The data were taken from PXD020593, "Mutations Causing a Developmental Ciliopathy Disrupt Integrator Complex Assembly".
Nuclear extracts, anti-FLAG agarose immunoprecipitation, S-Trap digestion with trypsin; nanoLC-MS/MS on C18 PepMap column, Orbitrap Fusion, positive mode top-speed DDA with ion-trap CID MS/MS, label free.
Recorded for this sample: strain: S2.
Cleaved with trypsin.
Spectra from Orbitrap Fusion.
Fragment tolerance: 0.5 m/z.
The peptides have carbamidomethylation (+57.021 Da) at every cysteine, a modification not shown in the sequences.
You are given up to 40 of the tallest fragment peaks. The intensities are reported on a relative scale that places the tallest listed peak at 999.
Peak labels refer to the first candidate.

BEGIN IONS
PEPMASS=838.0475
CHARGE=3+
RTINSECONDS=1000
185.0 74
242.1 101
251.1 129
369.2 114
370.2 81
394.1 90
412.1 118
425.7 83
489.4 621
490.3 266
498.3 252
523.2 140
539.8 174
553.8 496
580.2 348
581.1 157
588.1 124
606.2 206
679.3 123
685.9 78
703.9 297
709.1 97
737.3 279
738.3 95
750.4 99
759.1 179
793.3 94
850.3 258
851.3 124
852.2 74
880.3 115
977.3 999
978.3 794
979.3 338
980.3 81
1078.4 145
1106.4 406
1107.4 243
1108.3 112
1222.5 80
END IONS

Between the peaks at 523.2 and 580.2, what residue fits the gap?
Subtraction gives 57.0, which matches the residue mass of glycine (G) (57.0).

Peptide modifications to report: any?
Yes, it has acetylation on the N-terminus.

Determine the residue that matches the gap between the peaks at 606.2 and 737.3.
A residue mass of 131.0, that of methionine (M), matches the observed gap of 131.1.

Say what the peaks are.
523.2,y5
580.2,y6
679.3,y7
793.3,y8
880.3,y9
977.3,y10
1078.4,y11
539.8,y11(2+)
1222.5,y13
703.9,y15(2+)
251.1,b2
606.2,b5
737.3,b6
369.2,b6(2+)
850.3,b7
425.7,b7(2+)
1106.4,b9
553.8,b9(2+)
588.1,b5-H2O
489.4,y10(2+) or b8(2+)
581.1,y6 isotope
738.3,b6 isotope
851.3,b7 isotope
1107.4,b9 isotope

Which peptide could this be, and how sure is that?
{"(+42.01)-AHMSHMLQQPSGSTPSNVGSSSSR": 0.99}